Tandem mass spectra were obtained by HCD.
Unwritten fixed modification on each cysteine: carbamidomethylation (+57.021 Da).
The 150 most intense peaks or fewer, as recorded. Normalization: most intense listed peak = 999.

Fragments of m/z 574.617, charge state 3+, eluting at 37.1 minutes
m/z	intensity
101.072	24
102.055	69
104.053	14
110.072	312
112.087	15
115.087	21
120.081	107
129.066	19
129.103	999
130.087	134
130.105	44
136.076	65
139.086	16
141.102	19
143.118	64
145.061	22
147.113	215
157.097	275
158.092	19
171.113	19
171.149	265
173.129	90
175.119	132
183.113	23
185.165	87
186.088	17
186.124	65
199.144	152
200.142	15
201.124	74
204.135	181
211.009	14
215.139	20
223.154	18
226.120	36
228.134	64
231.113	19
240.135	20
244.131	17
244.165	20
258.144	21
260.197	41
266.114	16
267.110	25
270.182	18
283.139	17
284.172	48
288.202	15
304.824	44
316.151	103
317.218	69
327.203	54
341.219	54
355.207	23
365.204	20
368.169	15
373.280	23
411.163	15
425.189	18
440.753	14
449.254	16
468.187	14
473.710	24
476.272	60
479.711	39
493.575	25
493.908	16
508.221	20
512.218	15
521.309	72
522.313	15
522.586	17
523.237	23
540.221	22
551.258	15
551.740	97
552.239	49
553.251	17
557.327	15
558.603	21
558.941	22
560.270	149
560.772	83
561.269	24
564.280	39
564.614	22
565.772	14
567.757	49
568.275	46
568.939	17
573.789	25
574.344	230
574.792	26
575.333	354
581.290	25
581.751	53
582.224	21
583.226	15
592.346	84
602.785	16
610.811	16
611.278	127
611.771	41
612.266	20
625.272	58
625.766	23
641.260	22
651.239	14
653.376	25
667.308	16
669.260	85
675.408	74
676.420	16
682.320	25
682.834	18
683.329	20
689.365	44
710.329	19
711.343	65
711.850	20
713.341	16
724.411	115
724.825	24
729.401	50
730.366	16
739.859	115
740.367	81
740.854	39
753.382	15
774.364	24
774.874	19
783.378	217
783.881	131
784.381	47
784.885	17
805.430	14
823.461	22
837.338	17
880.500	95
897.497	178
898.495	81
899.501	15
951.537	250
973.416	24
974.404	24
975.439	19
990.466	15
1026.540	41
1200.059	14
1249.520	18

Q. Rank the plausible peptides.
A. (carb)-LSGGGSGHEPAHAGFIGK
Chance of being right: 99%
Alternatives: -

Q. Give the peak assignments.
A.
101.072: AG-28 internal
102.055: imm(E)
110.072: imm(H)
120.081: imm(F)
129.066: AG internal
129.103: a1
130.087: y1-17
130.105: a1 isotope
143.118: IG-28 internal
145.061: SG internal
147.113: y1
157.097: b1
171.113: IG internal
186.124: y2-18
204.135: y2
226.120: b2-18
244.131: b2
267.110: HE internal
283.139: b3-18
317.218: y3
365.204: y7^2
411.163: SGHE internal
449.254: y9^2
493.575: y16^3
493.908: y16^3 isotope
521.309: y5
522.313: y5 isotope
522.586: y17^3
568.939: precursor-17^3
592.346: y6
610.811: y12^2
682.834: y14^2
711.343: y15^2
711.850: y15^2 isotope
729.401: y7
739.859: y16^2
740.367: y16^2 isotope
774.364: y17-18^2
783.378: y17^2
783.881: y17^2 isotope
784.381: y17^2 2nd isotope
784.885: y17^2 3rd isotope
897.497: y9
898.495: y9 isotope
899.501: y9 2nd isotope
975.439: b11-18
1026.540: y10